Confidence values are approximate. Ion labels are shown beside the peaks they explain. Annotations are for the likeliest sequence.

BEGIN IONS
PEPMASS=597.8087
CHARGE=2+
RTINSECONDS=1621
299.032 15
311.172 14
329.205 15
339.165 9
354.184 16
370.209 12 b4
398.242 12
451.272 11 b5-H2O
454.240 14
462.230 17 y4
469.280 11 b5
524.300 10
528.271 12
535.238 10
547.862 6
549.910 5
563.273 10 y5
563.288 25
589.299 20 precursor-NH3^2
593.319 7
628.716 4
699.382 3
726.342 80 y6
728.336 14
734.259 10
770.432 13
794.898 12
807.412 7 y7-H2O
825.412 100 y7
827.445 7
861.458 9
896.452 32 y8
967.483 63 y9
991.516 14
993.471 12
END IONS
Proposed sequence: LNAAVYTGTER (confident, 99%)
Chemical formula: C51H83N15O18 | Calculated mass: 1193.6041 Da | Precursor mass error: -1.0 ppm | Matched intensity: 58% | Cleavage: one end was not made by the enzyme | Residues whose order the peaks leave open: L1-N2, G8-R11

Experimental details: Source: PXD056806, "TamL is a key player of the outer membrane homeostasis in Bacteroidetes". The sample originates from Flavobacterium johnsoniae. The sample: medium: CYE medium. Digestion was done with trypsin. Measurements were performed with timsTOF Pro as the instrument.